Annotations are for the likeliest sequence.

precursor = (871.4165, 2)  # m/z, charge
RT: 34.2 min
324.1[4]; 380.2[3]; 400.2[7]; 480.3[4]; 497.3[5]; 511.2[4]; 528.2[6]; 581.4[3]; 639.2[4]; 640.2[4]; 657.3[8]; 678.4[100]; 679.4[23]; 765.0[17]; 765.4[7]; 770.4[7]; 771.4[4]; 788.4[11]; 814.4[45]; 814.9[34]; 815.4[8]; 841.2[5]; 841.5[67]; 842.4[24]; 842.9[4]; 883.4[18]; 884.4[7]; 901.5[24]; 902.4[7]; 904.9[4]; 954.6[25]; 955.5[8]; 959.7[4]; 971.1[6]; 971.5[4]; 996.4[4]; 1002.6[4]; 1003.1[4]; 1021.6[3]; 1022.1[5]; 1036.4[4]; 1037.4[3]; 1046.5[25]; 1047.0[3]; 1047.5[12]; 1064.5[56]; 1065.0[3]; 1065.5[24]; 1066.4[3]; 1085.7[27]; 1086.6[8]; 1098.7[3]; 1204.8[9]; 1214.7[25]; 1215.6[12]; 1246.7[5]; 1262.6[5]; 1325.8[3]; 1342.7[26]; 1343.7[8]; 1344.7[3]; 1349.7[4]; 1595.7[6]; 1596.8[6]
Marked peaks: y4 (480.3), y5 +T (581.4), y6 +P (678.4), y7 +Y (841.5), y8 +L (954.6), y9 +M (1085.7), y10 +E (1214.7), y11 +Q (1342.7), y14^2 +PGM (814.4), y15^2 +G (842.9), b5 (400.2), b6 +Q (528.2), b7 +E (657.3), b8 +M (788.4), b9 +L (901.5), b10 +Y (1064.5), b12 +PT (1262.6), b13 +S (1349.7), b15 +FV (1595.7), y11-NH3 (1325.8), b6-NH3 (511.2), b7-H2O (639.2), b8-H2O (770.4), b9-H2O (883.4), b10-H2O (1046.5), a10 (1036.4), y6 13C (679.4), y7 13C (842.4), b9 13C (902.4), y8 13C (955.5), y9 13C (1086.6), y10 13C (1215.6), y11 13C (1343.7), b15 13C (1596.8)
Potential peptides:
* GGPGMQEMLYPTSFVK (99%)
Modifications: none | Formula: C78H120N18O23S2 | Calculated mass: 1740.8215 Da | Error: -1.8 ppm | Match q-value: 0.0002 | From protein: Dihydroxy-acid dehydratase (ilvD, B7GUP9) | Residues: 487-502

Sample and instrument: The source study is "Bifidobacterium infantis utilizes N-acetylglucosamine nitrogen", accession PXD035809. Species in the dataset: Bifidobacterium longum subsp. infantis and Bifidobacterium longum subsp. infantis ATCC 15697 = JCM 1222 = DSM 20088. Enzymatic digestion was performed using trypsin. The experiment used Orbitrap Fusion as its mass spectrometer. Expect fragment mass errors of up to 0.5 m/z.